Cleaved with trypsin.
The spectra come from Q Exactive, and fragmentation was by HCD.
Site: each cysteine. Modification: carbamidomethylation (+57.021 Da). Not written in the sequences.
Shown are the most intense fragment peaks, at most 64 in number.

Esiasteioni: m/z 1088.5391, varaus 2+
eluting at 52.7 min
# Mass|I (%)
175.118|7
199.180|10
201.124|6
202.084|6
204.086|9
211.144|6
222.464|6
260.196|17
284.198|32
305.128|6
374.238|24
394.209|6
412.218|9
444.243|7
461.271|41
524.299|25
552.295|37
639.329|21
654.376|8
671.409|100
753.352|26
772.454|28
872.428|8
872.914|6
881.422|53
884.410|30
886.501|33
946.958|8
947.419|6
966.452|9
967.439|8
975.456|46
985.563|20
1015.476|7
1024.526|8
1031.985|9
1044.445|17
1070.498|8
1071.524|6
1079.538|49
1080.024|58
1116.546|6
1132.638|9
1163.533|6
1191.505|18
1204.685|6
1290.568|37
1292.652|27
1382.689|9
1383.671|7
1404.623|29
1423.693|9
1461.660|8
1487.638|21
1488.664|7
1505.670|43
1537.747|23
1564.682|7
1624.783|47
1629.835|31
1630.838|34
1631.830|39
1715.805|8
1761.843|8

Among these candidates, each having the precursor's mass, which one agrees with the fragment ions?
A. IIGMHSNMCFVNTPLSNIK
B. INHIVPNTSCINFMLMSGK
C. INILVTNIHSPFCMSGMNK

It's A: IIGMHSNMCFVNTPLSNIK.

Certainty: 99%
Matched peaks:
mz,ion
199.180,a2
201.124,LS internal
202.084,SN internal
211.144,PL internal
260.196,y2
284.198,b3
374.238,y3
412.218,VNTP internal
444.243,y4-NH3
461.271,y4
524.299,a5
552.295,b5
639.329,b6
654.376,y6-NH3
671.409,y6
772.454,y7
872.428,y15-H2O^2+
872.914,y15-NH3^2+
881.422,y15^2+
884.410,b8
886.501,y8
946.958,y16^2+
966.452,y17-H2O^2+
975.456,y17^2+
985.563,y9
1015.476,b18^2+
1031.985,y18^2+
1044.445,b9
1079.538,parent-H2O^2+
1080.024,parent-NH3^2+
1132.638,y10
1191.505,b10
1290.568,b11
1292.652,y11
1404.623,b12
1423.693,y12
1487.638,b13-H2O
1488.664,b13-NH3
1505.670,b13
1537.747,y13
1624.783,y14
1715.805,b15
1761.843,y15